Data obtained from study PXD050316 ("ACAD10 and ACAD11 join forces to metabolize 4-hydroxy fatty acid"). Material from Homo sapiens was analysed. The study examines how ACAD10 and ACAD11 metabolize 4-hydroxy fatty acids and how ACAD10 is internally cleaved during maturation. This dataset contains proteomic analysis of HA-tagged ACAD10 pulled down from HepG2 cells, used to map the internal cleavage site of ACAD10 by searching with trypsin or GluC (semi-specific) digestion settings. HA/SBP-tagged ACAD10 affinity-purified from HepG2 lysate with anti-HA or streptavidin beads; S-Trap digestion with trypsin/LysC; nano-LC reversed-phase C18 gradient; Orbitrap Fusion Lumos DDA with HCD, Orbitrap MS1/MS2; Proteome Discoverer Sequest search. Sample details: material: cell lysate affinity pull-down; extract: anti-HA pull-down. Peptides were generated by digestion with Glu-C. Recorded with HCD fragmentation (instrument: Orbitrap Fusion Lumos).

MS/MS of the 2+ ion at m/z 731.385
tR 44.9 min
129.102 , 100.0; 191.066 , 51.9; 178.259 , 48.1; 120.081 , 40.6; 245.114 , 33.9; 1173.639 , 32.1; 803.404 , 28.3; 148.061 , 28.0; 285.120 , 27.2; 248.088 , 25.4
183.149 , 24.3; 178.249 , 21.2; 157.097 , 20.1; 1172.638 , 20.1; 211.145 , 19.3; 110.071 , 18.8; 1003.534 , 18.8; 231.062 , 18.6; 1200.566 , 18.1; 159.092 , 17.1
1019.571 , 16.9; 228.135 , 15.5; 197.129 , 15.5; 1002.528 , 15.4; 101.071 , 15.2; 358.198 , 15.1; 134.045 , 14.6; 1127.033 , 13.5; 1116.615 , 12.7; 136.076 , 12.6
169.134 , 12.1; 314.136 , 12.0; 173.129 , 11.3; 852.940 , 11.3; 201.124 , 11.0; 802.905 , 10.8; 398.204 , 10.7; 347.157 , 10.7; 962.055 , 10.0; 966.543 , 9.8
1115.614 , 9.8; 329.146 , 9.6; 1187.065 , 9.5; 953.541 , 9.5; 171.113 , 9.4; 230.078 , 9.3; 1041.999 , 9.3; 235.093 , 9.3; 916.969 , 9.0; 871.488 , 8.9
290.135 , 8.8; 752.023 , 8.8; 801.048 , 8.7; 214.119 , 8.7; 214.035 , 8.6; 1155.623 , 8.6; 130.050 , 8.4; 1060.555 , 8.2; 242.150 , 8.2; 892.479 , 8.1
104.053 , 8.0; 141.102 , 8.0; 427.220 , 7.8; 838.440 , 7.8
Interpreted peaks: {"134.045": "y1 +D", "191.066": "y2 +G", "290.135": "y3 +V", "347.157": "y4 +G", "871.488": "b8", "1002.528": "b9 +M", "1115.614": "b10 +I", "1172.638": "b11 +G", "329.146": "y4-H2O", "211.145": "b2-NH3", "104.053": "immonium M", "1003.534": "b9+i", "1116.615": "b10+i"}
Ranking:
1) VKTSLLDNMIGVGD (confidence 90%)
Modifications: none
Chemical formula: C62H108N16O22S
Calculated mass: 1460.7545 Da
Intensity explained: 19%
Bonds covered: 6 of 13
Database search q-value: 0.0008
Species: Homo sapiens
Measured neutral mass: 1460.755 Da
Specificity: one end was not made by the enzyme